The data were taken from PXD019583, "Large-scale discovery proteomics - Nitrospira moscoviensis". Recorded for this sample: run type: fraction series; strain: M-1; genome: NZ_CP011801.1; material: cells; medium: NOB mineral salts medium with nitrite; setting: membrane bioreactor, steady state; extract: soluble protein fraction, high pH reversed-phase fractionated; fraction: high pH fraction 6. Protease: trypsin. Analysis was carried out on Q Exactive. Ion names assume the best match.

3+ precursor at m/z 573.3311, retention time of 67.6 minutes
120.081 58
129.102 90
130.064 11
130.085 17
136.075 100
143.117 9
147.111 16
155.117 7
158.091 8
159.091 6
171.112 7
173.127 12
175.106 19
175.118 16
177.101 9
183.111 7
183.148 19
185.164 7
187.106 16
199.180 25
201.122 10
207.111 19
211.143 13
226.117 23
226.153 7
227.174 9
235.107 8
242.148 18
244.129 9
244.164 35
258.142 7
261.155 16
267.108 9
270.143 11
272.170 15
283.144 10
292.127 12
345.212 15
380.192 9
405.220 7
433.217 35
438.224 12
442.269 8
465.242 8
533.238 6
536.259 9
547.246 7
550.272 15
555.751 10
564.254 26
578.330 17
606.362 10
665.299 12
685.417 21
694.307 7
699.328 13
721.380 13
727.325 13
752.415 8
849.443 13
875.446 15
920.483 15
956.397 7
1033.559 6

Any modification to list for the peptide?
No reportable modification.

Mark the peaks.
* 129.102 = y1-H2O
* 130.085 = y1-NH3
* 147.111 = y1
* 199.180 = a2
* 226.153 = y2-H2O
* 227.174 = b2
* 244.164 = y2
* 345.212 = y3
* 606.362 = b5
* 685.417 = y6
* 721.380 = b6
* 849.443 = b7
* 920.483 = b8
* 1033.559 = b9

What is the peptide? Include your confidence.
LIEHLDQAIIQVTPK - confident, 99%

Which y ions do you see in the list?
y1, y2, y3 and y6.

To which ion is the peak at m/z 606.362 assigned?
The identity of the m/z 606.362 peak is b5: the first 5 residues (LIEHL), charge 1+.